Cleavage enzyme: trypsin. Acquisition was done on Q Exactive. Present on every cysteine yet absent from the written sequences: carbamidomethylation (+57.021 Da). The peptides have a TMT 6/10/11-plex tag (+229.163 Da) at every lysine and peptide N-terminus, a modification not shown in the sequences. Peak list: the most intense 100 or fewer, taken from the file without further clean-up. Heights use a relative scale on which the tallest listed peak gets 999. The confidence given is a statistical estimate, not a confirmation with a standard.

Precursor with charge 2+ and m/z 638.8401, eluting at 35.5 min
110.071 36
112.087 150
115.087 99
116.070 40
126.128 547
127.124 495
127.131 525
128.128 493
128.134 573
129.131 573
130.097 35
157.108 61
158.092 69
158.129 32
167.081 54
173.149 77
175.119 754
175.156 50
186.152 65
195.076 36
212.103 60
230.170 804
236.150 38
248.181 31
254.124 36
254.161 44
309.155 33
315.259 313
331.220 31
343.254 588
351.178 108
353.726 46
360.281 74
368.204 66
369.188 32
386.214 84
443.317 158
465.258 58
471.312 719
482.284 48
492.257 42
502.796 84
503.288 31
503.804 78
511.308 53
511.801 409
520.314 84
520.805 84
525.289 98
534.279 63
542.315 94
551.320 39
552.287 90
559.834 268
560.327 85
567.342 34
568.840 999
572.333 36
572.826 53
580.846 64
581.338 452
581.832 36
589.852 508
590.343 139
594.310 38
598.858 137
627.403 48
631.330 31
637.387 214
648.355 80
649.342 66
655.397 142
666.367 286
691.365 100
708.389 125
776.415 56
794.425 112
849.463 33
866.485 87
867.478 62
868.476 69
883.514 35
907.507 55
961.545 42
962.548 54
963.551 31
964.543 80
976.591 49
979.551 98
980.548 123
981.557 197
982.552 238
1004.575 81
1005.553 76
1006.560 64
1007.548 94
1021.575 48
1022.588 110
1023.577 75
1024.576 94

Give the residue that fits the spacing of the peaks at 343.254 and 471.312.
The match is glutamine (Q): gap 128.058, residue mass 128.059.

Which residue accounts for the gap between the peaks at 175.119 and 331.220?
They sit 156.101 apart, and that matches arginine (R) (residue mass 156.101).

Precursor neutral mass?
Evaluating 2 × (m/z − 1.00728) gives 1275.666 Da.

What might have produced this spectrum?
LQPS[Phospho]PNRR
How sure: 99%

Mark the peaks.
  112.087 Imm-R-NH3
  126.128 tag reporter
  127.124 tag reporter
  127.131 tag reporter
  128.128 tag reporter
  128.134 tag reporter
  129.131 tag reporter
  157.108 y(1)-H2O
  158.092 y(1)-NH3
  175.119 y(1)
  230.170 intact tag
  315.259 a(1)
  331.220 y(2)
  343.254 b(1)
  368.204 PNR internal
  443.317 a(2)
  471.312 b(2)
  502.796 b(7)-H3PO4^2
  525.289 y(4)-NH3
  542.315 y(4)
  589.852 precursor-H3PO4^2
  708.389 y(6)-H3PO4
  1004.575 b(7)-H3PO4

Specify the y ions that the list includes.
y1, y2 and y4.

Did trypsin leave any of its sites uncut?
The missed-cleavage count is 1, with no cut after R7.

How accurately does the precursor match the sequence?
That is an error of +0.4 ppm, since the calculated m/z is 638.8399.